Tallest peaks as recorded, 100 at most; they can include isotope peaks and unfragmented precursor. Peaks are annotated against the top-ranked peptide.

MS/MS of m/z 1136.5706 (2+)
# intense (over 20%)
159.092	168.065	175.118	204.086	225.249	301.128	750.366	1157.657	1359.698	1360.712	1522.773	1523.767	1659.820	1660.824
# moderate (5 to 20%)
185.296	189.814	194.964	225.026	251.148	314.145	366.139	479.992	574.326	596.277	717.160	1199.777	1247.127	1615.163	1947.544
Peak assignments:
175.118  y1 +R
574.326  y5
1157.657  y10
1359.698  y12 +SD
1522.773  y13 +Y
1659.820  y14 +H
301.128  b2 +WN
750.366  b7
596.277  b6-NH3
251.148  int LH
314.145  int NAGA
159.092  imm. W
1360.712  y12 13C
1523.767  y13 13C
1660.824  y14 13C
Top hit: WNAGALHYSDEVEIIQGLTR
Certainty: 0.90
PTMs: none
Formula: C101H154N28O32
Calculated mass: 2271.1284 Da
Backbone bonds with an ion: 7 of 19
Source protein: Collagen alpha-1(VI) chain (COL6A1, P12109)
Precursor neutral mass: 2271.127 Da

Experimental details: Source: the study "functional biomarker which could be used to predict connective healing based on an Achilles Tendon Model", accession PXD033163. The sample derives from Homo sapiens. Sample details: material: Achilles tendon biopsy; clinical group: acute Achilles tendon rupture; method: C18 nanoLC, Q Exactive HF, data-dependent HCD. The protease used was trypsin. Peptide fragmentation: HCD.